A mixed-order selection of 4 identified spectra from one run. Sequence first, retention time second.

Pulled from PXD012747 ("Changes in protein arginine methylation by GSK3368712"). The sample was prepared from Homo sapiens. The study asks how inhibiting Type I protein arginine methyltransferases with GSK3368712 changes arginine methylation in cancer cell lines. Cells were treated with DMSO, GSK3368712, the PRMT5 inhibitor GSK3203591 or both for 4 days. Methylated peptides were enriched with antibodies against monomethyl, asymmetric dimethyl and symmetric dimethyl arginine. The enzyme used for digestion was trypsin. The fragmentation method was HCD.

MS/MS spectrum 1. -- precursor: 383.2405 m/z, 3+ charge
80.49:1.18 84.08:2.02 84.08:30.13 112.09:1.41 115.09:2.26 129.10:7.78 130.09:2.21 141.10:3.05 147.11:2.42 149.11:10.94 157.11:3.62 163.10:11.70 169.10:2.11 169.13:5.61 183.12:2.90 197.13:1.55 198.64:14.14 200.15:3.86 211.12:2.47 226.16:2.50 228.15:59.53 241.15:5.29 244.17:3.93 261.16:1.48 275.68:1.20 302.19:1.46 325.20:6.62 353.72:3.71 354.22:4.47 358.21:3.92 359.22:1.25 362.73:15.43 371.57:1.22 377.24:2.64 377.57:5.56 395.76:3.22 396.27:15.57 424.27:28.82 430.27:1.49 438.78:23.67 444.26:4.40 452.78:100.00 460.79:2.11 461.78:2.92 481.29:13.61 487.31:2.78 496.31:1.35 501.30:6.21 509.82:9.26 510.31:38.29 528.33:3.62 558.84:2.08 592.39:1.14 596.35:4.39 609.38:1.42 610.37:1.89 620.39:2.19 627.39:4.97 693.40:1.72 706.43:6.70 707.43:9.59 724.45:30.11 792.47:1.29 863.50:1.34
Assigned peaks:
- 147.11: y1 +K
- 244.17: y2 +P
- 358.21: y4 +GG
- 528.33: y5 +R[Methyl]
- 627.39: y6 +V
- 724.45: y7 +P
- 362.73: y7++
- 460.79: y9++ +PV
- 496.31: y10++ +A
- 228.15: b2 +RA
- 325.20: b3 +P
- 163.10: b3++
- 424.27: b4 +V
- 261.16: b5++ +P
- 620.39: b6 +V
- 395.76: b7++ +R[Methyl]
- 452.78: b9++ +GG
- 501.30: b10++ +P
- 129.10: y1-H2O
- 130.09: y1-NH3
- 226.16: y2-H2O
- 610.37: y6-NH3
- 707.43: y7-NH3
- 354.22: y7-NH3++
- 211.12: b2-NH3
- 302.19: b6-NH3++
- 444.26: b9-NH3++
- 200.15: a2
- 396.27: a4
- 592.39: a6
- 377.24: precursor-H2O+++
- 377.57: precursor-NH3+++
- 141.10: int(AP-CO)
- 169.10: int(AP)
- 169.13: int(PV-CO)
- 197.13: int(PV)
- 481.29: int(PVR[Methyl]GG)
- 84.08: immonium K-NH3
- 112.09: immonium R-NH3
Match: RAPVPVR[Methyl]GGPK 99%
RT: 9.8 min

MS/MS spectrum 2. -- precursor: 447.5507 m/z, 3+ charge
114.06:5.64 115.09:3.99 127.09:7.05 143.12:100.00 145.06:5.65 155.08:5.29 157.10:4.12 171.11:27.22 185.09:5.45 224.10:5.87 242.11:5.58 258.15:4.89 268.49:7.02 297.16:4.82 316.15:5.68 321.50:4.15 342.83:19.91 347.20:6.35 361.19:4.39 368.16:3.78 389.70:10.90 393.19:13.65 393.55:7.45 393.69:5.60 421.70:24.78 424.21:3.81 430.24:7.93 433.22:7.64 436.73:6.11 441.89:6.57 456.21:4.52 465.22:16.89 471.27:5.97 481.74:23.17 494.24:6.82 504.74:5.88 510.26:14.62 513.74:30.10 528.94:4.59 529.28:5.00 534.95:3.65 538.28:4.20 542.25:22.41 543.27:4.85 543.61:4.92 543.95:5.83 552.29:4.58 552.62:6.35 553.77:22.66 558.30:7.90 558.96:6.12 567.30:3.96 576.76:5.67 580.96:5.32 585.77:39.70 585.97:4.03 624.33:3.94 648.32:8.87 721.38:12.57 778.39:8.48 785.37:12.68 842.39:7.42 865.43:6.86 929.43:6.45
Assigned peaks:
- 347.20: y3 +ASR[Methyl]
- 494.24: y4 +M[Oxidation]
- 316.15: y5++ +H
- 785.37: y7 +PG
- 393.19: y7++
- 842.39: y8 +G
- 421.70: y8++
- 929.43: y9 +S
- 465.22: y9++
- 513.74: y10++ +P
- 542.25: y11++ +G
- 585.77: y12++ +S
- 171.11: b2 +GL
- 258.15: b3 +S
- 424.21: b10++
- 576.76: b13++ +M[Oxidation]AS
- 430.24: y4-CH4SO
- 567.30: y5-CH4SO
- 721.38: y7-CH4SO
- 361.19: y7-CH4SO++
- 778.39: y8-CH4SO
- 389.70: y8-CH4SO++
- 865.43: y9-CH4SO
- 433.22: y9-CH4SO++
- 456.21: y9-H2O++
- 481.74: y10-CH4SO++
- 504.74: y10-H2O++
- 510.26: y11-CH4SO++
- 553.77: y12-CH4SO++
- 297.16: b4-H2O
- 143.12: a2
- 127.09: int(GP-CO)
- 145.06: int(SG)
- 155.08: int(GP)
- 157.10: int(PS-CO)
- 185.09: int(PS)
- 224.10: int(SGP-H2O)
- 242.11: int(SGP)
Match: GLSGPSGPGHM[Oxidation]ASR[Methyl] 99%
RT: 10.7 min

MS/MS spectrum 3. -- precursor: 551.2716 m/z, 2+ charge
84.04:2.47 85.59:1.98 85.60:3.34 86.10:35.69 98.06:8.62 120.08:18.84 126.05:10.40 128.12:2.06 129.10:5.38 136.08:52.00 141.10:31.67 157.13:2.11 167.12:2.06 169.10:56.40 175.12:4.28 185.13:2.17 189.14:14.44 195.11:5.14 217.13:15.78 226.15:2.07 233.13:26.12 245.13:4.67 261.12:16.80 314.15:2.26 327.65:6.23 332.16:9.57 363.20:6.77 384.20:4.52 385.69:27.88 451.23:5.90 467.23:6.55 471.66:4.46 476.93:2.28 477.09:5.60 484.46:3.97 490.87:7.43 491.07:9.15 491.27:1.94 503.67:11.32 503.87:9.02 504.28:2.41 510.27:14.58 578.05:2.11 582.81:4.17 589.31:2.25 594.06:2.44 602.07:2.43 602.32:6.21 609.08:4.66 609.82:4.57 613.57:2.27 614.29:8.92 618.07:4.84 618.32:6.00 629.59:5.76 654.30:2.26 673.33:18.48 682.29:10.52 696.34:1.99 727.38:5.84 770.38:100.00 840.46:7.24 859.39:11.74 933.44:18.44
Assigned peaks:
- 189.14: y1 +R[Methyl]
- 363.20: y3 +SS
- 510.27: y4 +F
- 673.33: y5 +Y
- 770.38: y6 +P
- 385.69: y6++
- 933.44: y7 +Y
- 467.23: y7++
- 169.10: b2 +AP
- 332.16: b3 +Y
- 314.15: b3-H2O
- 141.10: a2
- 233.13: int(PY-CO)
- 261.12: int(PY)
- 120.08: immonium F
- 136.08: immonium Y
Match: APYPYFSSR[Methyl] 99%
RT: 37.2 min

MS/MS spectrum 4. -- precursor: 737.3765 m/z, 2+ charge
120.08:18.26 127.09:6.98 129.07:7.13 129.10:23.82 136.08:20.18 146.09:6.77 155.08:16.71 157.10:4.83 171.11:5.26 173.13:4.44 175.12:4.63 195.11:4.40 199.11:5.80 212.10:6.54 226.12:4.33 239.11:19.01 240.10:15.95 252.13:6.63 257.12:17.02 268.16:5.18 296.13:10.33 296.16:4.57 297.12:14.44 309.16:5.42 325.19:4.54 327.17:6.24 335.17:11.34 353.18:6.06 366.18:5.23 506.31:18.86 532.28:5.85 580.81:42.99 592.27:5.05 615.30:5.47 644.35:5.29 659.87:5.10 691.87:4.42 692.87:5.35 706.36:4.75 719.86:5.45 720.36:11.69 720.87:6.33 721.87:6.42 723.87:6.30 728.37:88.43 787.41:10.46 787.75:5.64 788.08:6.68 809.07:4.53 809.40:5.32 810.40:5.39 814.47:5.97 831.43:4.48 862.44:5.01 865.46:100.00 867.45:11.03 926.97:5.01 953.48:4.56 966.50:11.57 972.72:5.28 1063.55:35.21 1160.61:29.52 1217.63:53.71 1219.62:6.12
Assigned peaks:
- 506.31: y4
- 865.46: y7 +PFD
- 966.50: y8 +T
- 1063.55: y9 +P
- 532.28: y9++
- 1160.61: y10 +P
- 580.81: y10++
- 1217.63: y11 +G
- 257.12: b2 +QQ
- 239.11: b2-H2O
- 240.10: b2-NH3
- 296.13: b3-H2O
- 297.12: b3-NH3
- 592.27: b6-NH3
- 728.37: precursor-H2O++
- 127.09: int(GP-CO)
- 155.08: int(GP)
- 171.11: int(LG)
- 195.11: int(PP)
- 199.11: int(PT)
- 252.13: int(GPP)
- 296.16: int(PPT)
- 353.18: int(GPPT)
- 120.08: immonium F
Match: QQGPPTPFDFLGR[Methyl] 99%
RT: 70.0 min